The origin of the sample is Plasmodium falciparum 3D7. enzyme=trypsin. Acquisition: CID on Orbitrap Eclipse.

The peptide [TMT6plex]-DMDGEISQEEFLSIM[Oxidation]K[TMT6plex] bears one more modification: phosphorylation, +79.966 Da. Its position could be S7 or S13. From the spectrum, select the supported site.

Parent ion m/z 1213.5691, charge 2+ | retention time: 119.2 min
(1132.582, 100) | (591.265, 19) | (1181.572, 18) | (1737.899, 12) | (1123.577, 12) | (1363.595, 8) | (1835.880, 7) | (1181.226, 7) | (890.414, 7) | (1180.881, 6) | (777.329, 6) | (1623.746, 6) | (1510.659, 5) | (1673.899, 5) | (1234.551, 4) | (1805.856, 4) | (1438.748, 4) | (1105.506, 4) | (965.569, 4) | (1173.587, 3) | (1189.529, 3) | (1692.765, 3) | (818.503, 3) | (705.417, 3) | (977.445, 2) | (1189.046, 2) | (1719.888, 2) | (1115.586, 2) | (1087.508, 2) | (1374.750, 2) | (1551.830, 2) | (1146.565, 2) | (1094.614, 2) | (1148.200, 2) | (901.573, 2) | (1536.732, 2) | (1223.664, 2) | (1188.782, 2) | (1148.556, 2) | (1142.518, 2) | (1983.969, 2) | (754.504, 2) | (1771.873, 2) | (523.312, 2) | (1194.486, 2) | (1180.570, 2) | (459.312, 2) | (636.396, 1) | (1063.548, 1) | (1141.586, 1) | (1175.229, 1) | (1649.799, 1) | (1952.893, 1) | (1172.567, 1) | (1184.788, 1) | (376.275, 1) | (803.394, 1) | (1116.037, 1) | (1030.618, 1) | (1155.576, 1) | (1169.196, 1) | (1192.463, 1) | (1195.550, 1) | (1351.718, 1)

It is on S13, making the peptide [TMT6plex]-DMDGEISQEEFLS[Phospho]IM[Oxidation]K[TMT6plex]. Placement on S13 fits b(10)+ at 1363.595, b(11)+ at 1510.659 and b(12)+ at 1623.746; placement on S7 does not.

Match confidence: high, 99%
Peak identities: 591.27 -> b(3)+ | 1181.57 -> precursor-CH4SO++ | 1737.90 -> y(13)-H3PO4+ | 1363.60 -> b(10)+ | 1835.88 -> y(13)+ | 890.41 -> b(6)+ | 777.33 -> b(5)+ | 1623.75 -> b(12)+ | 1510.66 -> b(11)+ | 1234.55 -> b(9)+ | 1805.86 -> b(14)-H3PO4+ | 1438.75 -> y(10)-H3PO4+ | 1105.51 -> b(8)+ | 965.57 -> y(6)-H3PO4+ | 1692.77 -> b(13)-H3PO4+ | 818.50 -> y(5)-H3PO4+ | 705.42 -> y(4)-H3PO4+ | 977.45 -> b(7)+ | 1551.83 -> y(11)-H3PO4+ | 1094.61 -> y(7)-H3PO4+ | 1536.73 -> y(10)+ | 1223.66 -> y(8)-H3PO4+ | 1983.97 -> y(15)-H3PO4+ | 1771.87 -> y(13)-CH4SO+ | 523.31 -> y(2)+ | 459.31 -> y(2)-CH4SO+ | 636.40 -> y(3)+ | 1063.55 -> y(6)+ | 1649.80 -> y(11)+ | 1952.89 -> b(15)-H3PO4+ | 376.28 -> y(1)+ | 803.39 -> y(4)+ | 1351.72 -> y(9)-H3PO4+